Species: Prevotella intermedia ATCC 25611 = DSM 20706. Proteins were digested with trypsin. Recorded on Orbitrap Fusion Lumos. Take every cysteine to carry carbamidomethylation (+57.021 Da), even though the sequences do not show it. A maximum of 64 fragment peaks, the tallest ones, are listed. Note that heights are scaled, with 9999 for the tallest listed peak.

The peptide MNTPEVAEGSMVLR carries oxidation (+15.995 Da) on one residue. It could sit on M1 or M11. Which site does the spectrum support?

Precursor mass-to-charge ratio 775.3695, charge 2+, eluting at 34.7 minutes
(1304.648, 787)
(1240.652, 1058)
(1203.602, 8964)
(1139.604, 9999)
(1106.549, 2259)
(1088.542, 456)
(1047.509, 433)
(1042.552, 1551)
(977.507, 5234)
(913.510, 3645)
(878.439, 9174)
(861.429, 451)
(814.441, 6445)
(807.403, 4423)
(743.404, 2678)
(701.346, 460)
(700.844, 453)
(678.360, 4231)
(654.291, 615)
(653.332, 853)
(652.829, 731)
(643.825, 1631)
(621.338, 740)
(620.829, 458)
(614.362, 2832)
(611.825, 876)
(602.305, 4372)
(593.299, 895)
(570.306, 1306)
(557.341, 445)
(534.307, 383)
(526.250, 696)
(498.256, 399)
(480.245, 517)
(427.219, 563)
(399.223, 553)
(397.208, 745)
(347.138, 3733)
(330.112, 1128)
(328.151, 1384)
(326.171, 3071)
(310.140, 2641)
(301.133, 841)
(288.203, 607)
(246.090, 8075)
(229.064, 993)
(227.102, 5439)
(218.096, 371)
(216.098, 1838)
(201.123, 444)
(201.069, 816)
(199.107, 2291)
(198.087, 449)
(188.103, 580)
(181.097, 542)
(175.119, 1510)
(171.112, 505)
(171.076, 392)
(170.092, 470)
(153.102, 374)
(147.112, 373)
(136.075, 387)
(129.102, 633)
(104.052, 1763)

Modified at M11: MNTPEVAEGSM(ox)VLR. The modification must be on M11, not on M1, to fit b2 at 246.090, y8 at 878.439 and y11 at 1203.602.

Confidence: high, 99%
Annotated peaks:
- Imm-M, 104.052
- int VA, 171.112
- y1, 175.119
- int TP-H2O, 181.097
- int NT-CO, 188.103
- int NT-H2O, 198.087
- int TP, 199.107
- int NT, 216.098
- a2, 218.096
- int PE, 227.102
- b2-NH3, 229.064
- b2, 246.090
- y2, 288.203
- int TPE-H2O, 310.140
- int PEV, 326.171
- int TPE, 328.151
- b3-NH3, 330.112
- b3, 347.138
- int PEVA, 397.208
- int TPEV, 427.219
- int PEVAE, 526.250
- y4, 534.307
- y5-CH4SO, 557.341
- y11-CH4SO²⁺, 570.306
- y11-H2O²⁺, 593.299
- y11²⁺, 602.305
- y6-CH4SO, 614.362
- y12-CH4SO²⁺, 620.829
- y5, 621.338
- y12-H2O²⁺, 643.825
- y12²⁺, 652.829
- y12²⁺ 13C, 653.332
- b6-H2O, 654.291
- y6, 678.360
- y13-H2O²⁺, 700.844
- y13-H2O²⁺ 13C, 701.346
- y7-CH4SO, 743.404
- y7, 807.403
- y8-CH4SO, 814.441
- y8, 878.439
- y9-CH4SO, 913.510
- y9, 977.507
- y10-CH4SO, 1042.552
- y10-H2O, 1088.542
- y10, 1106.549
- y11-CH4SO, 1139.604
- y11, 1203.602
- y12-CH4SO, 1240.652
- y12, 1304.648